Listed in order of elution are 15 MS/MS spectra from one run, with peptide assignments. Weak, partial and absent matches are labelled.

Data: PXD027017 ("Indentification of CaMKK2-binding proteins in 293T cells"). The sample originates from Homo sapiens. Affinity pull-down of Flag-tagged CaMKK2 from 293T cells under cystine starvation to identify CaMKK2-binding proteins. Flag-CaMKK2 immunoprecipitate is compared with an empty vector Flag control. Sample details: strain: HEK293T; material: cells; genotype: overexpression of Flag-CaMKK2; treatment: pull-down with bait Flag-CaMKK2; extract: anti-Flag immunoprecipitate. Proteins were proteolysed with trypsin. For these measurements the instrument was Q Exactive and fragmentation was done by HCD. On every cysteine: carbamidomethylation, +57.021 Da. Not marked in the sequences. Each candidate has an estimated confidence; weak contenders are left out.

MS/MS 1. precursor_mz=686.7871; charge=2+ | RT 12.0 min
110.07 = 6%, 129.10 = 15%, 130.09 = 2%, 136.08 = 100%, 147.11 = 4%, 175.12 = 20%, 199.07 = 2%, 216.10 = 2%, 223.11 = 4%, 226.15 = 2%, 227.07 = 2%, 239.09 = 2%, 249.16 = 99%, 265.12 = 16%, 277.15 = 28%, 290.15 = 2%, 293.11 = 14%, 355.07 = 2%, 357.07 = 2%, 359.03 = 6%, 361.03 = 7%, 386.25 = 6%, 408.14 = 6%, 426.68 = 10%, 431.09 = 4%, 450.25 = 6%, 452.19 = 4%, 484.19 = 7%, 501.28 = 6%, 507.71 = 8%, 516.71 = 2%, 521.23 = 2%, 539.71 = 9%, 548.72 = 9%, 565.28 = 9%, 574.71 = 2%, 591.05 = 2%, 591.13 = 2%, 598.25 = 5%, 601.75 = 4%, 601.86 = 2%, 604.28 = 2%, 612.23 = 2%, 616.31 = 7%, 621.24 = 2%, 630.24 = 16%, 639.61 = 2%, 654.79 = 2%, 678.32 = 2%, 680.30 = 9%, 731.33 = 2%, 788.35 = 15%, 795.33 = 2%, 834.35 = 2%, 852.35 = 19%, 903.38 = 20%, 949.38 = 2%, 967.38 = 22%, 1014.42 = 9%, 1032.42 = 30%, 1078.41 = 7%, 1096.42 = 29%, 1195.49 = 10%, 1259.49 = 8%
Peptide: IYEDGDDDM[Oxidation]KR [0.99]
Modified residues: oxidation on M9
Calculated monoisotopic mass: 1371.5613 Da
Matched intensity: 85%
Taxon: Homo sapiens
Measured neutral mass: 1371.560 Da
Marked peaks: 175.12 y1 +R, 450.25 y3 +M[Oxidation]K, 565.28 y4 +D, 680.30 y5 +D, 795.33 y6 +D, 852.35 y7 +G, 426.68 y7++, 967.38 y8 +D, 484.19 y8++, 1096.42 y9 +E, 548.72 y9++, 1259.49 y10 +Y, 630.24 y10++, 277.15 b2 +IY, 521.23 b4 +ED, 386.25 y3-CH4SO, 501.28 y4-CH4SO, 616.31 y5-CH4SO, 731.33 y6-CH4SO, 788.35 y7-CH4SO, 834.35 y7-H2O, 903.38 y8-CH4SO, 949.38 y8-H2O, 452.19 y8-CH4SO++, 1032.42 y9-CH4SO, 1078.41 y9-H2O, 516.71 y9-CH4SO++, 539.71 y9-H2O++, 1195.49 y10-CH4SO, 598.25 y10-CH4SO++, 621.24 y10-H2O++, 249.16 a2, 654.79 precursor-CH4SO++, 265.12 int. YE-CO, 293.11 int. YE, 408.14 int. YED, 136.08 Imm-Y

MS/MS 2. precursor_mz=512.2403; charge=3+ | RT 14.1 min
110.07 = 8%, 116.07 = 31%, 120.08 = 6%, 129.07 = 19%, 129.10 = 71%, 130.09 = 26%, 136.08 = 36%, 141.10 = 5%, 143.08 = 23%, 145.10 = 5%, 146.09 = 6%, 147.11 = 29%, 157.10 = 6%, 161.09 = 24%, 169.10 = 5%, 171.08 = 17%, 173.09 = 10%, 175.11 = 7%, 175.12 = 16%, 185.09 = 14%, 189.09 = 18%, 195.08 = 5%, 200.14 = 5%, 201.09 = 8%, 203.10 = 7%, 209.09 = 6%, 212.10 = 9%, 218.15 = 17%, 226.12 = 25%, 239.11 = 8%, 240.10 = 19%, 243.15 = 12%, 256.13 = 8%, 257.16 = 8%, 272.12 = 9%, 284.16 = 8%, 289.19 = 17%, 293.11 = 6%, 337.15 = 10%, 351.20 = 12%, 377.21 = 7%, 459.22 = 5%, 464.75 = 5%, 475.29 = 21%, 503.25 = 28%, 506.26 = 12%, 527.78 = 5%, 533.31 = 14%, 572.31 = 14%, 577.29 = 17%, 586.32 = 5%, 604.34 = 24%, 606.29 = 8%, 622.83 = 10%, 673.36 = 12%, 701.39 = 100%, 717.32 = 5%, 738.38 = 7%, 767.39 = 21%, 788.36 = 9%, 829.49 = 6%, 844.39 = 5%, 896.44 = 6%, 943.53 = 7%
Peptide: QFM[Oxidation]HQGNVAETTR [0.90]
Modified residues: oxidation on M3
Calculated monoisotopic mass: 1533.6994 Da
Matched intensity: 7%
Taxon: Homo sapiens
Measured neutral mass: 1533.699 Da
Marked peaks: 175.12 y1 +R, 377.21 y3 +TT, 506.26 y4 +E, 577.29 y5 +A, 110.07 Imm-H, 120.08 Imm-F

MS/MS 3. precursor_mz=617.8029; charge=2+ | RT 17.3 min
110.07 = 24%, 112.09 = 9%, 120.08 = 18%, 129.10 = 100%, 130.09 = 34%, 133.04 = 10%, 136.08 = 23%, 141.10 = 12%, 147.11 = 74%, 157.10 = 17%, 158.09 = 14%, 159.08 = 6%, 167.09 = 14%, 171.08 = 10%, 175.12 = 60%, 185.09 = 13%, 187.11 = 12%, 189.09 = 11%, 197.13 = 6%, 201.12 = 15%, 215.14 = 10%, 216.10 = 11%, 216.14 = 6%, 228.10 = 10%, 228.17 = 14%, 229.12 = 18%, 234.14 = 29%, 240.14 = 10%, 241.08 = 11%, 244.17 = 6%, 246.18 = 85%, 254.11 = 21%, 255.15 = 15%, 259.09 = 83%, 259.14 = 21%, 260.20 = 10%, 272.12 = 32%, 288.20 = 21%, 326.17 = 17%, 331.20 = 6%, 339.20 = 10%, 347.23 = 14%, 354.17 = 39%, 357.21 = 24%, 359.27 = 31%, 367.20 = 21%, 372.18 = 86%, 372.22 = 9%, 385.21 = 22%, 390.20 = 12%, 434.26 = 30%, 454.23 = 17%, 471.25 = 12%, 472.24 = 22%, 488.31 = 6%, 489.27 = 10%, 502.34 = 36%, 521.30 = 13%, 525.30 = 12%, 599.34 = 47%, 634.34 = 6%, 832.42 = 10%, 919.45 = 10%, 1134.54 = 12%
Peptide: no peptide assigned
Measured neutral mass: 1233.591 Da

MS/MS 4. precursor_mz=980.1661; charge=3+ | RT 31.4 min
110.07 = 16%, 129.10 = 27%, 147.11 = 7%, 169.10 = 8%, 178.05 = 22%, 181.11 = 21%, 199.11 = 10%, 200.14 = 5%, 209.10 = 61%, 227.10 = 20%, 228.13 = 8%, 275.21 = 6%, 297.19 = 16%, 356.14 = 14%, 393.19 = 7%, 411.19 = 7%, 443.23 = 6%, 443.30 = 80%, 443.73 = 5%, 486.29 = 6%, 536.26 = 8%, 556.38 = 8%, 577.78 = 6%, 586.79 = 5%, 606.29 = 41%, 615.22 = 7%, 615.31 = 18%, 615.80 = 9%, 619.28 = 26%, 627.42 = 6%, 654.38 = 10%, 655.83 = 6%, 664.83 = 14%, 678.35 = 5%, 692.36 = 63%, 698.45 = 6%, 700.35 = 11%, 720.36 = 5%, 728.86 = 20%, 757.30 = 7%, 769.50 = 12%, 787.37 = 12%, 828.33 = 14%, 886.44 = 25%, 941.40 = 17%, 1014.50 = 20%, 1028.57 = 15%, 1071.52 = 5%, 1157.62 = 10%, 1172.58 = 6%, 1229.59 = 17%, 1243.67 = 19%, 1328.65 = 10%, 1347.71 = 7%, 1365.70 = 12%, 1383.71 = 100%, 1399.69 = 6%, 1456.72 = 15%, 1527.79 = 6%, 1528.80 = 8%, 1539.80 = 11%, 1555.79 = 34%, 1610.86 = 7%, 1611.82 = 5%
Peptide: HAPSPEPAVQGTGVAGVPEESGDAAAIPAKK [0.99]
Modified residues: none
Calculated monoisotopic mass: 2937.4832 Da
Matched intensity: 86%
Taxon: Homo sapiens
Measured neutral mass: 2937.476 Da
Marked peaks: 147.11 y1 +K, 275.21 y2 +K, 443.30 y4 +PA, 556.38 y5 +I, 627.42 y6 +A, 698.45 y7 +A, 769.50 y8 +A, 1028.57 y11 +SGD, 1157.62 y12 +E, 1383.71 y14 +PE, 692.36 y14++, 1539.80 y16 +GV, 1365.70 y29++, 209.10 b2 +HA, 393.19 b4 +PS, 619.28 b6 +PE, 787.37 b8 +PA, 886.44 b9 +V, 443.73 b9++, 1014.50 b10 +Q, 1071.52 b11 +G, 536.26 b11++, 1172.58 b12 +T, 586.79 b12++, 1229.59 b13 +G, 615.31 b13++, 1328.65 b14 +V, 664.83 b14++, 1399.69 b15 +A, 700.35 b15++, 1456.72 b16 +G, 728.86 b16++, 1555.79 b17 +V, 129.10 y1-H2O, 577.78 b12-H2O++, 606.29 b13-H2O++, 655.83 b14-H2O++, 720.36 b16-NH3++, 181.11 a2, 1527.79 a17, 169.10 int. AP, 199.11 int. PE-CO, 200.14 int. AK, 227.10 int. PE, 228.13 int. VQ, 297.19 int. PAK, 356.14 int. PEE, 411.19 int. PSPE, 615.22 int. PEESGD, 110.07 Imm-H

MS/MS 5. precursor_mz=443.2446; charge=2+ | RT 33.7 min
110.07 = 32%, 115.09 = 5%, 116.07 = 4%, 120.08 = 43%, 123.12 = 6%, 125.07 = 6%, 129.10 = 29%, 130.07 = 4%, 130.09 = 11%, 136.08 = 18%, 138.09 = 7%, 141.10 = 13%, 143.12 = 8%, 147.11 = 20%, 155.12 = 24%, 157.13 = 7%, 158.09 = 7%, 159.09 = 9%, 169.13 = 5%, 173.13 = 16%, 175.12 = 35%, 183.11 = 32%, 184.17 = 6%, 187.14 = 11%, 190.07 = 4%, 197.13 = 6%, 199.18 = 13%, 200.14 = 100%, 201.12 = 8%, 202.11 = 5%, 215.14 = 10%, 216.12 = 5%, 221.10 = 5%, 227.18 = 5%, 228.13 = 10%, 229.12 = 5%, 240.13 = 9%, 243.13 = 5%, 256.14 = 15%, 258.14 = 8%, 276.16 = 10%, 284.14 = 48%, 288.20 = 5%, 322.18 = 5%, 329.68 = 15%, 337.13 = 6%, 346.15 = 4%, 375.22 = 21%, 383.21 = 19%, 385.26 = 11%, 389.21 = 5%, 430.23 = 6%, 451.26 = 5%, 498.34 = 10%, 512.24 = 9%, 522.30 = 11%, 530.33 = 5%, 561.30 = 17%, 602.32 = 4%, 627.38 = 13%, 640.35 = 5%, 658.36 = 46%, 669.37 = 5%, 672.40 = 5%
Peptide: NLPWVEK [0.85]
Modified residues: none
Calculated monoisotopic mass: 884.4756 Da
Matched intensity: 37%
Taxon: Homo sapiens
Measured neutral mass: 884.475 Da
Marked peaks: 147.11 y1 +K, 276.16 y2 +E, 375.22 y3 +V, 561.30 y4 +W, 658.36 y5 +P, 329.68 y5++, 228.13 b2 +NL, 129.10 y1-H2O, 130.09 y1-NH3, 258.14 y2-H2O, 640.35 y5-H2O, 200.14 a2, 383.21 int. PWV, 159.09 Imm-W

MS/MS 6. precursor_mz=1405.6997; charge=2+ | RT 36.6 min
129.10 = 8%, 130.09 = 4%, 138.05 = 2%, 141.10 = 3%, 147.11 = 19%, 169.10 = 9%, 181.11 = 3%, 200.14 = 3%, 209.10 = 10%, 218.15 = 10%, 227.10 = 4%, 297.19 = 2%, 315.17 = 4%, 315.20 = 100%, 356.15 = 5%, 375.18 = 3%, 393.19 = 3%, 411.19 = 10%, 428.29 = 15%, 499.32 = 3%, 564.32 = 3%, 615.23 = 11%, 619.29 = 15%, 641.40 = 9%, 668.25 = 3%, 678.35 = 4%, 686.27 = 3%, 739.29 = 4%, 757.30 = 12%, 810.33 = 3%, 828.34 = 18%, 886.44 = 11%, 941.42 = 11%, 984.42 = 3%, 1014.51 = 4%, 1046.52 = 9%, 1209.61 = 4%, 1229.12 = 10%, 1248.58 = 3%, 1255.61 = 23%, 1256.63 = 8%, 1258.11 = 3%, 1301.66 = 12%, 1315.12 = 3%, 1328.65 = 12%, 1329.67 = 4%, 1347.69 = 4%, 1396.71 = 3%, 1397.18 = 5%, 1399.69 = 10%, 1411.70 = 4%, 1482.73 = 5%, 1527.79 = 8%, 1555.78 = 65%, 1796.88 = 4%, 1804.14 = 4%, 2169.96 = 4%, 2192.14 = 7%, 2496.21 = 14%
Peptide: HAPSPEPAVQGTGVAGVPEESGDAAAIPAK [0.90]
Modified residues: none
Calculated monoisotopic mass: 2809.3883 Da
Matched intensity: 80%
Taxon: Homo sapiens
Measured neutral mass: 2809.385 Da
Marked peaks: 147.11 y1 +K, 218.15 y2 +A, 315.20 y3 +P, 428.29 y4 +I, 499.32 y5 +A, 641.40 y7 +AA, 1255.61 y13, 1411.70 y15 +GV, 1482.73 y16 +A, 1796.88 y20, 2192.14 y24, 1209.61 y26++ +PE, 1301.66 y28++ +PS, 209.10 b2 +HA, 393.19 b4 +PS, 619.29 b6 +PE, 886.44 b9 +PAV, 1014.51 b10 +Q, 1328.65 b14, 1399.69 b15 +A, 1555.78 b17 +GV, 2496.21 b27, 1248.58 b27++, 129.10 y1-H2O, 130.09 y1-NH3, 200.14 y2-H2O, 297.19 y3-H2O, 375.18 b4-H2O, 181.11 a2, 1527.79 a17, 1396.71 precursor-H2O++, 1397.18 precursor-NH3++, 141.10 int. AP-CO, 169.10 int. AP, 227.10 int. PE, 315.17 int. GTGV, 356.15 int. PEE, 411.19 int. PSPE, 615.23 int. PEESGD

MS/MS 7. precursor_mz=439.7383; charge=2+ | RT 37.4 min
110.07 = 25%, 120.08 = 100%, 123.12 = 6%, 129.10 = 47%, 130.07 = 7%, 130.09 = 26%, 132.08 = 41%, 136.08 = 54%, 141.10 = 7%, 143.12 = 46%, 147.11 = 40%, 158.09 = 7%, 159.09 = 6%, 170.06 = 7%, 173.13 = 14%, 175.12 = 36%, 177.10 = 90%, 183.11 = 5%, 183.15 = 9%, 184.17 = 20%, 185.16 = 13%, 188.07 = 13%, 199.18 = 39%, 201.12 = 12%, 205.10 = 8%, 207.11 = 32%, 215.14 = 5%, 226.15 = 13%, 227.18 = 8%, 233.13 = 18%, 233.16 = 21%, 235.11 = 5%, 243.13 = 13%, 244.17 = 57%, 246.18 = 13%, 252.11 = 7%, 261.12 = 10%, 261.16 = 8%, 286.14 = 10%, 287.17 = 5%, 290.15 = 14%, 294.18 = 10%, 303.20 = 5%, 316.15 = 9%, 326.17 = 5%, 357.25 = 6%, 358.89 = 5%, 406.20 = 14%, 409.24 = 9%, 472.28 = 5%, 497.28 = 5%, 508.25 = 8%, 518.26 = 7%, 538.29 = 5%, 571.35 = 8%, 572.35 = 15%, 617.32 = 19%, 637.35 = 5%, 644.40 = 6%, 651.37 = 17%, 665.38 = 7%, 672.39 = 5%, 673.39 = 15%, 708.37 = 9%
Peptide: KEM[Oxidation]LDVK [0.60]
Measured neutral mass: 877.462 Da
Marked peaks: 147.11 y1 +K, 246.18 y2 +V, 518.26 b4, 129.10 y1-H2O, 130.09 y1-NH3

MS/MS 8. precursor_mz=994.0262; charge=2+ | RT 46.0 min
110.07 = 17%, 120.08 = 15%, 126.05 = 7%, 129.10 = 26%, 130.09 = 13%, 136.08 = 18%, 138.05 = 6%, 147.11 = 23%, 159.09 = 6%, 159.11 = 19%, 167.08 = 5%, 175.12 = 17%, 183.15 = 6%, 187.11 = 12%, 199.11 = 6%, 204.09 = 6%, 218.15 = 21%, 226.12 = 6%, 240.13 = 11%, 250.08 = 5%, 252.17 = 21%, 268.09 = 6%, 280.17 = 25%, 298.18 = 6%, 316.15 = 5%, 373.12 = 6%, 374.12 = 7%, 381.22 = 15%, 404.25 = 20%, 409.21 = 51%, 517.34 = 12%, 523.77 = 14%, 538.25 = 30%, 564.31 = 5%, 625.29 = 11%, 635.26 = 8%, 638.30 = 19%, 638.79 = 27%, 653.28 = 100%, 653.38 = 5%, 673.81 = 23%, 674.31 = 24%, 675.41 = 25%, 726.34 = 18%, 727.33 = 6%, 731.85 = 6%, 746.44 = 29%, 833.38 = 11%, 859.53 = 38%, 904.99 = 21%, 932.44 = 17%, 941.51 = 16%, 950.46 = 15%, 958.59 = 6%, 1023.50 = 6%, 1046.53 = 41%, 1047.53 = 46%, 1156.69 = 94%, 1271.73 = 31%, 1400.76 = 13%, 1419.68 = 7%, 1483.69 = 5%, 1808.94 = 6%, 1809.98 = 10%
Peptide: no reliable match
Measured neutral mass: 1986.038 Da

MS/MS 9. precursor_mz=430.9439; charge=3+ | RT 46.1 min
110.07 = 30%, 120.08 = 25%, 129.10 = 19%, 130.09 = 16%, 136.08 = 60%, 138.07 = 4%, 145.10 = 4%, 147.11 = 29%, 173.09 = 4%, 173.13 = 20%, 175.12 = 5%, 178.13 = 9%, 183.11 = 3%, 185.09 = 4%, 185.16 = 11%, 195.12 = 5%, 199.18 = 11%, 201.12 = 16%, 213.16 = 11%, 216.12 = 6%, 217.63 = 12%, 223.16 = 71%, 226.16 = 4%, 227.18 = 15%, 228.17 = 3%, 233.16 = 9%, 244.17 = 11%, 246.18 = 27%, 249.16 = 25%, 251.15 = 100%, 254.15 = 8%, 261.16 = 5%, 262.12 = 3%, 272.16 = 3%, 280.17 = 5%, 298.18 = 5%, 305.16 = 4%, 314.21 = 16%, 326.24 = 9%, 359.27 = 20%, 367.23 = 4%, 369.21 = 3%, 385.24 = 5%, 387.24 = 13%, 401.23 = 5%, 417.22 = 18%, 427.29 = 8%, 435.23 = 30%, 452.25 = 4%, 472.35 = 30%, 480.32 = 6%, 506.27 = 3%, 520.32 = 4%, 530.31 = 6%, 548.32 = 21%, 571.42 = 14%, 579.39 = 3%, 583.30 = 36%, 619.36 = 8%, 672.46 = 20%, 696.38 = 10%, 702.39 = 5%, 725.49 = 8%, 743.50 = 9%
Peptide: HIPSLATVILVK [0.99]
Modified residues: none
Calculated monoisotopic mass: 1289.8071 Da
Matched intensity: 71%
Taxon: Homo sapiens
Measured neutral mass: 1289.810 Da
Marked peaks: 147.11 y1 +K, 246.18 y2 +V, 359.27 y3 +L, 472.35 y4 +I, 571.42 y5 +V, 672.46 y6 +T, 743.50 y7 +A, 251.15 b2 +HI, 435.23 b4 +PS, 548.32 b5 +L, 619.36 b6 +A, 129.10 y1-H2O, 130.09 y1-NH3, 228.17 y2-H2O, 725.49 y7-H2O, 417.22 b4-H2O, 530.31 b5-H2O, 702.39 b7-H2O, 401.23 b8-H2O++, 223.16 a2, 520.32 a5, 145.10 int. AT-CO, 173.09 int. AT, 173.13 int. SL-CO, 183.11 int. SL-H2O, 185.09 int. PS, 185.16 int. VI-CO, 199.18 int. IL-CO, 201.12 int. SL, 213.16 int. VI, 227.18 int. IL, 254.15 int. SLA-H2O, 272.16 int. SLA, 280.17 int. IPS-H2O, 298.18 int. IPS, 314.21 int. TVI, 326.24 int. VIL, 369.21 int. PSLA, 385.24 int. LATV, 427.29 int. TVIL, 110.07 Imm-H

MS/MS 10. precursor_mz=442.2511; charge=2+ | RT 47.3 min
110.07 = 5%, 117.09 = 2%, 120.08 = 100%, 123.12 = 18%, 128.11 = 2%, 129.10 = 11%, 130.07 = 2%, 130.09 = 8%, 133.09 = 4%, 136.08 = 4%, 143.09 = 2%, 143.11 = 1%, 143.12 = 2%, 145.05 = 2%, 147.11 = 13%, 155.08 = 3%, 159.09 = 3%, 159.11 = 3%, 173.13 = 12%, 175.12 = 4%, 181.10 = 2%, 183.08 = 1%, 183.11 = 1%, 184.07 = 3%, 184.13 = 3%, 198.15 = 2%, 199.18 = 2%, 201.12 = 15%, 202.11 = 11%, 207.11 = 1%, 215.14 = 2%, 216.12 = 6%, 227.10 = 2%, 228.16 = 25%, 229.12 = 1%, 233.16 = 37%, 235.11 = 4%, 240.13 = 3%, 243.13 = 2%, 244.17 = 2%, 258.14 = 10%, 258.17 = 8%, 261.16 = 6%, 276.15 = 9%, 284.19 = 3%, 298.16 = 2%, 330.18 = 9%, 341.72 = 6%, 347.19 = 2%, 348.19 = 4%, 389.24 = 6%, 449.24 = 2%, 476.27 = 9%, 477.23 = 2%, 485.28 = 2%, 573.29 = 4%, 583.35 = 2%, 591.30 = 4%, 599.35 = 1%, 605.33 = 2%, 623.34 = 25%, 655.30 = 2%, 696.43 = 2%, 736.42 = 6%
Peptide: ISFFLEK [0.60]
Measured neutral mass: 882.488 Da
Marked peaks: 147.11 y1 +K, 276.15 y2 +E, 389.24 y3 +L, 201.12 b2 +IS, 348.19 b3 +F, 129.10 y1-H2O, 130.09 y1-NH3, 258.14 y2-H2O, 183.11 b2-H2O, 330.18 b3-H2O, 173.13 a2, 207.11 int. SF-CO, 233.16 int. FL-CO, 235.11 int. SF, 261.16 int. FL, 120.08 Imm-F

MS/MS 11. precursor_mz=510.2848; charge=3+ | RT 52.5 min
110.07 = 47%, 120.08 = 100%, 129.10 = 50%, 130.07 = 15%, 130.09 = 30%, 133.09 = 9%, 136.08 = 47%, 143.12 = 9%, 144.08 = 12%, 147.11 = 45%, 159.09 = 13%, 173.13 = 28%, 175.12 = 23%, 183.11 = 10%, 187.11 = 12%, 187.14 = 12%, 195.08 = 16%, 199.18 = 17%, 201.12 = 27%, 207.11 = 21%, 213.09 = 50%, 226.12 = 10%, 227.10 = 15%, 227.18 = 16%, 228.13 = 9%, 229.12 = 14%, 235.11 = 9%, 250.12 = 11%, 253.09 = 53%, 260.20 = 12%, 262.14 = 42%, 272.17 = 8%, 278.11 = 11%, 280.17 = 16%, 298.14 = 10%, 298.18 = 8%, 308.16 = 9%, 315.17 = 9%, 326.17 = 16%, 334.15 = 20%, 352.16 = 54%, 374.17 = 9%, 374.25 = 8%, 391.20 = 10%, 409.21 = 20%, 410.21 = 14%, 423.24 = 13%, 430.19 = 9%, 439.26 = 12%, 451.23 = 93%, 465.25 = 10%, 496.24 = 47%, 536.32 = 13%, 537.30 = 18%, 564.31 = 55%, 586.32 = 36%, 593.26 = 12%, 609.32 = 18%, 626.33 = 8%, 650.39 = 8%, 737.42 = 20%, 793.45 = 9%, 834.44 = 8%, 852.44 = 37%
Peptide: HDVVILDSLNYIK [0.99]
Modified residues: none
Calculated monoisotopic mass: 1527.8297 Da
Matched intensity: 46%
Taxon: Homo sapiens
Measured neutral mass: 1527.833 Da
Marked peaks: 147.11 y1 +K, 260.20 y2 +I, 537.30 y4 +NY, 650.39 y5 +L, 737.42 y6 +S, 852.44 y7 +D, 253.09 b2 +HD, 352.16 b3 +V, 451.23 b4 +V, 226.12 b4++, 564.31 b5 +I, 129.10 y1-H2O, 130.09 y1-NH3, 834.44 y7-H2O, 334.15 b3-H2O, 626.33 b11-H2O++, 536.32 a5, 315.17 int. SLN, 391.20 int. LNY, 430.19 int. DSLN, 110.07 Imm-H, 136.08 Imm-Y

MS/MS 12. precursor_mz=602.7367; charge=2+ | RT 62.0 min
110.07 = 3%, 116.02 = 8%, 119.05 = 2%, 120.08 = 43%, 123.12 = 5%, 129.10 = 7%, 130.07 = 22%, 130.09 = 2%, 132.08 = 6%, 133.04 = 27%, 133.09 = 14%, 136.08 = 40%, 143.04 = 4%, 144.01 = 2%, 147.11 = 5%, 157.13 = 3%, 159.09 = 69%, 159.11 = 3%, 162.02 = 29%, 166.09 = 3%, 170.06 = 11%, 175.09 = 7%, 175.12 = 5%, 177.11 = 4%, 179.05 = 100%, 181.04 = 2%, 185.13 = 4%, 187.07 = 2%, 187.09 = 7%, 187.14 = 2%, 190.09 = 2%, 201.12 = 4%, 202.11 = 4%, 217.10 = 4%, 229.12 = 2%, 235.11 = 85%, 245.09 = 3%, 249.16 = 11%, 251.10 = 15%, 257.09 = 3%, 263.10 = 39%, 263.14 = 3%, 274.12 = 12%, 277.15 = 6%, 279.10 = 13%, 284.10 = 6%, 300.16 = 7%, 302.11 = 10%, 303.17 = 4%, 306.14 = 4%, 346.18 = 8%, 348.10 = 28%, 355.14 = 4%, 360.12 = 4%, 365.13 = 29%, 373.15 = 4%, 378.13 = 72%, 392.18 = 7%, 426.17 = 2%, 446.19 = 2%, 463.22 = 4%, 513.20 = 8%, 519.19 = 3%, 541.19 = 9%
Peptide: DFDYIADWC [0.95]
Modified residues: only the fixed ones
Calculated monoisotopic mass: 1203.4543 Da
Matched intensity: 73%
Taxon: Homo sapiens
Measured neutral mass: 1203.459 Da
Marked peaks: 179.05 y1 +C, 365.13 y2 +W, 263.10 b2 +DF, 378.13 b3 +D, 541.19 b4 +Y, 245.09 b2-H2O, 360.12 b3-H2O, 235.11 a2, 513.20 a4, 157.13 int. IA-CO, 185.13 int. IA, 187.07 int. AD, 249.16 int. YI-CO, 251.10 int. DY-CO, 274.12 int. DW-CO, 277.15 int. YI, 279.10 int. DY, 300.16 int. IAD, 302.11 int. DW, 373.15 int. ADW, 392.18 int. DYI, 426.17 int. FDY, 463.22 int. DYIA, 120.08 Imm-F, 133.04 Imm-C(cam), 136.08 Imm-Y, 159.09 Imm-W

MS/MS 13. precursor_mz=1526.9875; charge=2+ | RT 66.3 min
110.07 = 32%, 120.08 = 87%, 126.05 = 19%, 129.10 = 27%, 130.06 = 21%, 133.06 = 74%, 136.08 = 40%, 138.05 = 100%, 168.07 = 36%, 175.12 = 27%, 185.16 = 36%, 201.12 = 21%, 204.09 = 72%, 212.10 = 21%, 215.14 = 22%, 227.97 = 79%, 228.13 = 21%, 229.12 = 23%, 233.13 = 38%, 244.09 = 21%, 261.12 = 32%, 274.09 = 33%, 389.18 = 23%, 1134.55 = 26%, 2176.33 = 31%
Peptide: no peptide assigned
Measured neutral mass: 3051.960 Da

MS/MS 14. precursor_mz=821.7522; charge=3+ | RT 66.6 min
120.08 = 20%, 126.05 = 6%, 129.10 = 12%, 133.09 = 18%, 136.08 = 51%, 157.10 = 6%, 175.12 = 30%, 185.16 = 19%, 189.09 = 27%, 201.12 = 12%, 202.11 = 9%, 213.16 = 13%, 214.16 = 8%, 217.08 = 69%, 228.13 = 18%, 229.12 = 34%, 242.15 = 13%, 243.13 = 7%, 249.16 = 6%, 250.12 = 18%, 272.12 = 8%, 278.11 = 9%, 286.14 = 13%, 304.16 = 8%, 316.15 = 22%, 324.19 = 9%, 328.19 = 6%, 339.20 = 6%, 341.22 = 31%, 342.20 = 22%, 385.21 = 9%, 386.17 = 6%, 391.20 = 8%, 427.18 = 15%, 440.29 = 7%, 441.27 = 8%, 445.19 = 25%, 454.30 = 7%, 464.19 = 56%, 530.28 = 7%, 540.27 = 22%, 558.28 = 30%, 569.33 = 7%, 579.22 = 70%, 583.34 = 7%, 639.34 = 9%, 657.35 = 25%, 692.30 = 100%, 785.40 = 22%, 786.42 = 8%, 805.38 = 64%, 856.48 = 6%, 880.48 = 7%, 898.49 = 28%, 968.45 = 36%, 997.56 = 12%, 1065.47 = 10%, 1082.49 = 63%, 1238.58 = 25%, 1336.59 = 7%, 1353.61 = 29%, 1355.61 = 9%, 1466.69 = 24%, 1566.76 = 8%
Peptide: SEVELVQLVIDGVNYLIDCER [0.99]
Modified residues: only the fixed ones
Calculated monoisotopic mass: 2462.2363 Da
Matched intensity: 92%
Taxon: Homo sapiens
Measured neutral mass: 2462.235 Da
Marked peaks: 175.12 y1 +R, 304.16 y2 +E, 464.19 y3 +C, 579.22 y4 +D, 692.30 y5 +I, 805.38 y6 +L, 968.45 y7 +Y, 1082.49 y8 +N, 1238.58 y10 +GV, 1353.61 y11 +D, 1466.69 y12 +I, 217.08 b2 +SE, 316.15 b3 +V, 445.19 b4 +E, 558.28 b5 +L, 657.35 b6 +V, 785.40 b7 +Q, 898.49 b8 +L, 997.56 b9 +V, 1065.47 y8-NH3, 1336.59 y11-NH3, 427.18 b4-H2O, 540.27 b5-H2O, 639.34 b6-H2O, 880.48 b8-H2O, 189.09 a2, 530.28 a5, 129.10 int. GV-CO, 157.10 int. GV, 185.16 int. LV-CO, 201.12 int. EV-CO, 213.16 int. LV, 214.16 int. QL-CO, 228.13 int. VQ, 229.12 int. EV, 242.15 int. QL, 243.13 int. EL, 250.12 int. NY-CO, 272.12 int. DGV, 278.11 int. NY, 286.14 int. IDG, 324.19 int. VEL-H2O, 328.19 int. VID, 341.22 int. LVQ, 342.20 int. VEL, 385.21 int. VIDG, 386.17 int. DGVN, 391.20 int. NYL, 440.29 int. VQLV, 441.27 int. VELV, 454.30 int. LVQL, 136.08 Imm-Y

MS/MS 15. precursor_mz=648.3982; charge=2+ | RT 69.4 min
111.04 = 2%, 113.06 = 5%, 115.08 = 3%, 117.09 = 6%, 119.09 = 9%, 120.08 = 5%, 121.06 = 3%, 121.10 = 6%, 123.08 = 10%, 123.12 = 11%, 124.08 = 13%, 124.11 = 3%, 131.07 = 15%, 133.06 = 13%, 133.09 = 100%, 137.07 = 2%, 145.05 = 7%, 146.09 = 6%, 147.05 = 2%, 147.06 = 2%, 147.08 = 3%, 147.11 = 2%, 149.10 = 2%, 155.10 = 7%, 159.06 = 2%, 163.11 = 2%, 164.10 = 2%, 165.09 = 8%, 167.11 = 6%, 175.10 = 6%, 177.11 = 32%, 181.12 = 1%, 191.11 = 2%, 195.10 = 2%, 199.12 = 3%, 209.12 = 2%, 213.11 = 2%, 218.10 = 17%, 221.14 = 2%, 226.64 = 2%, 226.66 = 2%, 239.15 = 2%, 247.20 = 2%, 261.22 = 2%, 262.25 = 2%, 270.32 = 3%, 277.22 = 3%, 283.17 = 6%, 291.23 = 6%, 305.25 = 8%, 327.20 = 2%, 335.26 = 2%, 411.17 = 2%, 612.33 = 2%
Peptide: unassigned
Measured neutral mass: 1294.782 Da